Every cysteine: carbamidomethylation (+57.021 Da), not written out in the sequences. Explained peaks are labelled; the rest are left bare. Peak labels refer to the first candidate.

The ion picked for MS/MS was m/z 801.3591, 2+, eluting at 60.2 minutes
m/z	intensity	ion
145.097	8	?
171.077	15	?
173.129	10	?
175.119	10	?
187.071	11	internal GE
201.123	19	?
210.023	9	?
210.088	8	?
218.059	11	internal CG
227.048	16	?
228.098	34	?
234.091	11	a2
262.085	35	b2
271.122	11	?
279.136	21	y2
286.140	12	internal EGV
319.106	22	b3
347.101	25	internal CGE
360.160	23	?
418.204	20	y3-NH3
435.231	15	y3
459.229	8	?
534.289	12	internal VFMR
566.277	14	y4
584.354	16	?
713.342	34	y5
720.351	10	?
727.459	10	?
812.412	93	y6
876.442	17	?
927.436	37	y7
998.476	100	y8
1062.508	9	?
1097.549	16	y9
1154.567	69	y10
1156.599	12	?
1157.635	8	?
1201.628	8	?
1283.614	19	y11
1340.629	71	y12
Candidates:
* TCGEGVADVFMRPY (0.99)
PTMs: only the fixed ones; Error: +1.4 ppm; Cleavages seen: 11 of 13; Species: Madurella mycetomatis; Measured neutral mass: 1600.704 Da; Specificity: one end was not made by the enzyme; Order not fixed by the main ion series: T1-C2, P13-Y14

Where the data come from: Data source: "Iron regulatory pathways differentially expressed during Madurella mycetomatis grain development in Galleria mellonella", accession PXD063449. In terms of species, the sample is from Madurella mycetomatis. Experimental condition: strain: MM55; material: mycelia; treatment: iron limitation; time: 7 days; medium: iron-deplete yeast nitrogen base with glucose and glutamine, pH 6.5; extract: SDS lysate, FASP tryptic digest. Protease used: trypsin. MS instrument: Q Exactive | fragmentation: HCD.